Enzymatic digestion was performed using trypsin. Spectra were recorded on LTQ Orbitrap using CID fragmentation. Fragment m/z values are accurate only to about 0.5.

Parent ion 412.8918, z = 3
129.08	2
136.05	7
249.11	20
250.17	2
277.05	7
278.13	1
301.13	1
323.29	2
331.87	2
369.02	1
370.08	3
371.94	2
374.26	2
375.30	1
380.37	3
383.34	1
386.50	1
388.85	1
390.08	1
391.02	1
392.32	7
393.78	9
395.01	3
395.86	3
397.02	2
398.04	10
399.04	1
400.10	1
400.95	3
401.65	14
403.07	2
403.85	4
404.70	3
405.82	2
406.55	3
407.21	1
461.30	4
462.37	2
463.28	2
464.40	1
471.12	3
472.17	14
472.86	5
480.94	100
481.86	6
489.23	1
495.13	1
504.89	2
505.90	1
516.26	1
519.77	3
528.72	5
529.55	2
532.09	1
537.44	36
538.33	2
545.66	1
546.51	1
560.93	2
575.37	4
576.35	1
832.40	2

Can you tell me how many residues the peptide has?
10 amino acid residues.

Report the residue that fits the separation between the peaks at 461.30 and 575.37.
A residue mass of 114.04, that of asparagine (N), matches the observed gap of 114.07.

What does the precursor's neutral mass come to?
1235.654 Da, which is the difference m/z − 1.00728 multiplied by 3.

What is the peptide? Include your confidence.
YLKEQNSNIK (confidence 99%)

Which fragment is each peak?
y4 at 461.30, y5 at 575.37, y8 2+ at 480.94, y9 2+ at 537.44, b2 at 277.05, a2 at 249.11, y8-H2O 2+ or y8-NH3 2+ at 472.17, y4 13C at 462.37, y5 13C at 576.35

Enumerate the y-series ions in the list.
y4, y5, y8 and y9.